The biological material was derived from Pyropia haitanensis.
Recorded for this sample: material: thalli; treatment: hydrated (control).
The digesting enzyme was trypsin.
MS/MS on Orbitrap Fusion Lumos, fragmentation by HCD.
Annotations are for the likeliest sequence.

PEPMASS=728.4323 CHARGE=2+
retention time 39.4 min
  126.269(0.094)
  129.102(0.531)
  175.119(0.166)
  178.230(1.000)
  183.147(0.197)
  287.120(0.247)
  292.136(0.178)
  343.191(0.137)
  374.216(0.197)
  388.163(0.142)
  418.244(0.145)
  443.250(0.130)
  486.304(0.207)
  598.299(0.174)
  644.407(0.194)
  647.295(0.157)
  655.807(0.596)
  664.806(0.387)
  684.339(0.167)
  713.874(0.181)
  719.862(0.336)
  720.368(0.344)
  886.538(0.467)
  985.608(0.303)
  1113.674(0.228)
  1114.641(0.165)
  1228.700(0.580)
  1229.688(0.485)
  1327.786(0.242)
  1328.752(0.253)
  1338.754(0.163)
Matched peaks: 175.119 -> y(1), 418.244 -> y(4), 644.407 -> y(6), 886.538 -> y(8), 985.608 -> y(9), 1113.674 -> y(10), 1228.700 -> y(11), 343.191 -> b(3)
Best candidate: KVDQVEILIATAR
ID confidence: almost certain
Precursor error: +3.0 ppm; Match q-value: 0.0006; Neutral mass: 1454.850 Da